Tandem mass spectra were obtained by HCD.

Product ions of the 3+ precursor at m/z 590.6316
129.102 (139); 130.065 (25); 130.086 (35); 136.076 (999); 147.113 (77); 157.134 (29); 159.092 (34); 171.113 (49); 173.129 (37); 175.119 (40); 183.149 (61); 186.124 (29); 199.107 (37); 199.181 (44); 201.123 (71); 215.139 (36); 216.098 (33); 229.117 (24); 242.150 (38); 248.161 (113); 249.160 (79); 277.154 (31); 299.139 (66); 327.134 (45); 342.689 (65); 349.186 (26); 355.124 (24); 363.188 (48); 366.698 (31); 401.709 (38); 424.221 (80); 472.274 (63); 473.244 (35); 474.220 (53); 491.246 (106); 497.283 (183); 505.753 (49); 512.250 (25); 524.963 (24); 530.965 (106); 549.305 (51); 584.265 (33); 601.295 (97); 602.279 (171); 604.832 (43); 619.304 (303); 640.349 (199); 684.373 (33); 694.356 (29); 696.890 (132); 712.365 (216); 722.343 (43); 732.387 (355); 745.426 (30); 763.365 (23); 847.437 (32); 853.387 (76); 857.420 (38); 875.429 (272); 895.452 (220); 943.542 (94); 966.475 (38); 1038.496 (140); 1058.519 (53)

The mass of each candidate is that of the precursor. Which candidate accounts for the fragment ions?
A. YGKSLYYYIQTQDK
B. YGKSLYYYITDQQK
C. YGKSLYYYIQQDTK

C, which is YGKSLYYYIQQDTK. Matched b and y ions by option: 12 for A, 11 for B and 14 for C.

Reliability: 99%
Interpreted peaks: y1-H2O+ at 129.102, y1-NH3+ at 130.086, Y immonium at 136.076, y1+ at 147.113, internal SL-CO at 173.129, internal GK at 186.124, internal SL at 201.123, internal IQ at 242.150, y2+ at 248.161, internal LY-CO at 249.160, internal LY at 277.154, internal YY-CO at 299.139, internal YY at 327.134, b3+ at 349.186, y3+ at 363.188, y6++ at 366.698, y4-NH3+ at 474.220, y4+ at 491.246, b5+ at 549.305, y5-H2O+ at 601.295, y5-NH3+ at 602.279, y5+ at 619.304, a6+ at 684.373, b6-H2O+ at 694.356, b6+ at 712.365, y6+ at 732.387, a7+ at 847.437, b7-H2O+ at 857.420, b7+ at 875.429, y7+ at 895.452, b8+ at 1038.496, y8+ at 1058.519